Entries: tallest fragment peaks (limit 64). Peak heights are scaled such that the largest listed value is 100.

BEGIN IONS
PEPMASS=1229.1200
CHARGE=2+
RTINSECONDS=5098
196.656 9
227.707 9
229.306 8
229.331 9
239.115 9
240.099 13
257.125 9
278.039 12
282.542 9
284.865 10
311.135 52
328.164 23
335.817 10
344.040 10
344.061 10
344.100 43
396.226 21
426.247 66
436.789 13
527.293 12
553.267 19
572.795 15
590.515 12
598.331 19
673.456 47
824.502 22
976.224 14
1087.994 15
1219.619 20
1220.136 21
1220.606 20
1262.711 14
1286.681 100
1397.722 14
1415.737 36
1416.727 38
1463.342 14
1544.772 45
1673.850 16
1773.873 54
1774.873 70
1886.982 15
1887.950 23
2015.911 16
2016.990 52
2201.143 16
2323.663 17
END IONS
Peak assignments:
239.115,b2-H2O+
240.099,b2-NH3+
257.125,b2+
311.135,b3-NH3+
328.164,b3+
426.247,y4+
527.293,y5+
553.267,b5-NH3+
598.331,y6+
824.502,y8+
1220.136,p-H2O++
1220.606,p-NH3++
1286.681,y12+
1397.722,y13-H2O+
1415.737,y13+
1544.772,y14+
1774.873,y16+
1887.950,y17+
2016.990,y18+
2201.143,y20+
Proposed sequence: QQAIELTQ[Deamidated]EEPYSDIIATPGPR
Assignment confidence: probable, 90%
Competing matches: QQAIELTQEEPYSDIIATPGPR as its M+1 isotope (unlikely, 10%)
The 1 Da shift has two readings: isotope or deamidation.
Modified residues: deamidation on Q8
Elemental formula: C107H169N27O39
Calculated mass: 2456.2071 Da
Matched intensity: 57%
Protein match: Double-strand-break repair protein rad21 homolog (RAD21, O60216)
Protein positions: 606-627
Species: Homo sapiens
Observed mass: 2456.225 Da
Residues whose order the peaks leave open: T7-Q8, P11-D14, P19-R22

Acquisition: The material is from Homo sapiens. Conditions of this sample: material: cultured cells; fraction: HILIC fraction 12. The digesting enzyme was trypsin. Fragmentation was carried out by HCD.